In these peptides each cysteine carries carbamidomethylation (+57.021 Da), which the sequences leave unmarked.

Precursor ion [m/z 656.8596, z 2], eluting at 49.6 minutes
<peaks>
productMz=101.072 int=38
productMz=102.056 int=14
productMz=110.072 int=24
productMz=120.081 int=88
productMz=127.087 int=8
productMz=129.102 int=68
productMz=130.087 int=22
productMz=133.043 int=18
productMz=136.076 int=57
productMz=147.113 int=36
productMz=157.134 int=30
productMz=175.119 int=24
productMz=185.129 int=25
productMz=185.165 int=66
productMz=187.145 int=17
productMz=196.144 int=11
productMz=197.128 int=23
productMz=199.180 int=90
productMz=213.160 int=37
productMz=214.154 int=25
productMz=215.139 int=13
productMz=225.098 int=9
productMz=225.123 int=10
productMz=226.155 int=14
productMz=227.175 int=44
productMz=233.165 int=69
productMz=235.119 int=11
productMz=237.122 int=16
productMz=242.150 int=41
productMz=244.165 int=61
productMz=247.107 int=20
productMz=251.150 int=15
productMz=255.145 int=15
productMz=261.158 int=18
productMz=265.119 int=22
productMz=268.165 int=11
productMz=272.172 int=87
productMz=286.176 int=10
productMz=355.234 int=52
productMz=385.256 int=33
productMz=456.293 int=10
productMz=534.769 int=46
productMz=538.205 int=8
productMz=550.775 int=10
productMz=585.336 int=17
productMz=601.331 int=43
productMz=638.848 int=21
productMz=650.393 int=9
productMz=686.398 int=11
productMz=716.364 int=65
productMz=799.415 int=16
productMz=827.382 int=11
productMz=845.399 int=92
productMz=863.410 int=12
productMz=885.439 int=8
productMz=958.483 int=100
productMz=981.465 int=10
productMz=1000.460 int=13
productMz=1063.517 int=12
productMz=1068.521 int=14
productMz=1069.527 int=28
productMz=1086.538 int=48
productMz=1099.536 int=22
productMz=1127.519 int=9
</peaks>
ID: ILQIEDSEIPR
Confidence: high
Other possibilities: none found
Calculated mass: 1311.7034 Da
Precursor mass error: +0.9 ppm
Matched intensity: 46%
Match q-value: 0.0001
Measured neutral mass: 1311.705 Da
Order taken from the database: none
Fragment matches:
175.12  y(1)+
272.17  y(2)+
385.26  y(3)+
601.33  y(5)+
716.36  y(6)+
845.40  y(7)+
958.48  y(8)+
1086.54  y(9)+
227.18  b(2)+
355.23  b(3)+
799.42  b(7)+
255.15  y(2)-NH3+
827.38  y(7)-H2O+
534.77  y(9)-H2O++
199.18  a(2)+
214.15  int(LQ-CO)
242.15  int(LQ)
101.07  Q immonium
102.06  E immonium

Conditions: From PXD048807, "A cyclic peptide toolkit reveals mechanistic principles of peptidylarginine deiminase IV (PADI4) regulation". This one is from Mus musculus. Sample details: strain: E14 mouse embryonic stem cells; material: cell lysate; genotype: stable expression of human PADI4; extract: cyclic peptide pull-down. Proteins were digested with trypsin. Run on Q Exactive, fragmented with HCD.